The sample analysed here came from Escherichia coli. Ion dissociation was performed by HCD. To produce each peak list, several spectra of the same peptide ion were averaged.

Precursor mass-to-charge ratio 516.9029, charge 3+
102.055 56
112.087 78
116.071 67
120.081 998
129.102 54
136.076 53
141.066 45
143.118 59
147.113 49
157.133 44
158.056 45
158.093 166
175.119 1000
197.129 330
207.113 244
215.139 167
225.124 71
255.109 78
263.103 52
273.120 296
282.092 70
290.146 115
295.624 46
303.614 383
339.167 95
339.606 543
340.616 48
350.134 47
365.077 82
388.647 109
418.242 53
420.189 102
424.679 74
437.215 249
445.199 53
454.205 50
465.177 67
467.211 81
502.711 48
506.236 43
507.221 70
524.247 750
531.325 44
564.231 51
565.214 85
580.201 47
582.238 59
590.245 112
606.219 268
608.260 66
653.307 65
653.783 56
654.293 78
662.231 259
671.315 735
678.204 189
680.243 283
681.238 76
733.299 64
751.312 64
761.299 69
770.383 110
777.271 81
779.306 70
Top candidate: ELNADDVVFSFDR with a sodium ion in place of a proton (+21.982 Da); the site is not settled, very high, 99%
From protein: Dipeptide-binding protein (dppA, P23847); Taxon: Escherichia coli
Peak assignments:
102.055  a1
112.087  imm R-NH3
120.081  imm F
158.093  y1-NH3
175.119  y1
215.139  a2
225.124  b2-H2O
263.103  FD internal
273.120  y2-NH3
290.146  y2
339.167  b3-H2O
350.134  SFD internal
420.189  y3-NH3
437.215  y3
506.236  y4-H2O
507.221  y4-NH3
524.247  y4
653.307  y5-H2O
653.783  y11(2+)
654.293  y5-NH3
671.315  y5
770.383  y6